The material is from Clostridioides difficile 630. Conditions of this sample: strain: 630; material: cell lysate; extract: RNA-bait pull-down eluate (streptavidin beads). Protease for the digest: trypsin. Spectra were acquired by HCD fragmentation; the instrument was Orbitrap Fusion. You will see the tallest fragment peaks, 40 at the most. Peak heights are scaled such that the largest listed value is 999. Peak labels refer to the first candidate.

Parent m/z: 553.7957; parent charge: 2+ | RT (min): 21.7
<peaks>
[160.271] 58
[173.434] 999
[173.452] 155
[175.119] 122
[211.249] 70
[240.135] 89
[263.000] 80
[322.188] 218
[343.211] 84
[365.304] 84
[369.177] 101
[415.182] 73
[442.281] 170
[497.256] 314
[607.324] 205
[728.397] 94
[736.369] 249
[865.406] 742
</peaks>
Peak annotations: 175.12 [y1], 322.19 [y2], 415.18 [internal EEGV], 497.26 [y8^2], 607.32 [y5], 736.37 [y6], 865.41 [y7]
Shortlist:
- IKEEGVEFR | 99%
Elemental formula: C49H79N13O16 | Precursor error: +0.1 ppm | Cleavages seen: 6 of 8 | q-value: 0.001 | Source protein: Queuine tRNA-ribosyltransferase (tgt, Q183P1) | Residues: 109-117 | Protein's organism: Clostridioides difficile | Precursor neutral mass: 1105.577 Da | Residues whose order the peaks leave open: G5-E7